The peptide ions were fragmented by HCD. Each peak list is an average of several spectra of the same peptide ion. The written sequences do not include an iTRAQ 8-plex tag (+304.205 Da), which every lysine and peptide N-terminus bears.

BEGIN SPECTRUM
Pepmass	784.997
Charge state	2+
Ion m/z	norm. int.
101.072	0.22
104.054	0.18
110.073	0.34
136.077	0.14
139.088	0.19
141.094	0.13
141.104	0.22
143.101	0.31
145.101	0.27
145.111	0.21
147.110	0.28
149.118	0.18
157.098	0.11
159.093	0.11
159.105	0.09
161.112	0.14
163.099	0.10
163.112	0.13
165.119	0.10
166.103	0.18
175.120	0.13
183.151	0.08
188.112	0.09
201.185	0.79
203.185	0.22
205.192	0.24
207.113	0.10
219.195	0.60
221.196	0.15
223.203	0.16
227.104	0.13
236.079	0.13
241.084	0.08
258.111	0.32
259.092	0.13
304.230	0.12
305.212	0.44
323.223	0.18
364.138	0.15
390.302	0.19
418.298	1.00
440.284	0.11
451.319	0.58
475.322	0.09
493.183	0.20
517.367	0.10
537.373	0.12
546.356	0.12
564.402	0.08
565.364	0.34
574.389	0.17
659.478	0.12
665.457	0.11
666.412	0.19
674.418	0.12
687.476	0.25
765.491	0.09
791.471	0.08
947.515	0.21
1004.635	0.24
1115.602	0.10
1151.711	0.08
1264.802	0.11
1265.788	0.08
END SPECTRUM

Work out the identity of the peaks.
mz,ion
451.319,y(1) +K
564.402,y(2) +I
665.457,y(3) +T
1004.635,y(6) +PEI
1151.711,y(7) +F
418.298,b(1) +L
565.364,b(2) +F
791.471,b(4) +PE
390.302,a(1)
537.373,a(2)
305.212,tag ion

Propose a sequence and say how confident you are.
LFPEITIK [99%]

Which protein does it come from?
tRNA sulfurtransferase (thiI, P77718), residues 7 to 14.

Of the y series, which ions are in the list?
y1, y2, y3, y6 and y7.